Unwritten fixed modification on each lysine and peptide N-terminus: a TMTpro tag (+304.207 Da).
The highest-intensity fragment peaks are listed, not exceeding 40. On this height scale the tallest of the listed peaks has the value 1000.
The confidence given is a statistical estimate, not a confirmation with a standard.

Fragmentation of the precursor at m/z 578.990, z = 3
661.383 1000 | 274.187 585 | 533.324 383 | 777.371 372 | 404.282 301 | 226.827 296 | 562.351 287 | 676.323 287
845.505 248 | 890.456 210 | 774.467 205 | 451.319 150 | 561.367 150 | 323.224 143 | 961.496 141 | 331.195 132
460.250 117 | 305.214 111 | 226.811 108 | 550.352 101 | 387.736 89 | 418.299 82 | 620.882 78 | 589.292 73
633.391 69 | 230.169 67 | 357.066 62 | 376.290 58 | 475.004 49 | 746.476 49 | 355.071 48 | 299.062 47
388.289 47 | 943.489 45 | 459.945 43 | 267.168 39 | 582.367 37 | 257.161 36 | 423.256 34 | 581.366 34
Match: VEQLALTSEADVR
Conf.: leaning, 65%
Alternatives: VEQIALTSEADVR [doubtful, 35%]
These differ only by I and L, which have the same mass.
Assigned peaks (top candidate): b3 at 661.383, y2 at 274.187, b2 at 533.324, y7 at 777.371, b1 at 404.282, y6 at 676.323, b5 at 845.505, y8 at 890.456, b4 at 774.467, y9 at 961.496, y4 at 460.250, whole tag at 305.214, y5 at 589.292, a3 at 633.391, a1 at 376.290, a4 at 746.476, y9-H2O at 943.489, y2-NH3 at 257.161

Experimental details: The digesting enzyme was trypsin. Spectrometer: Orbitrap Fusion Lumos.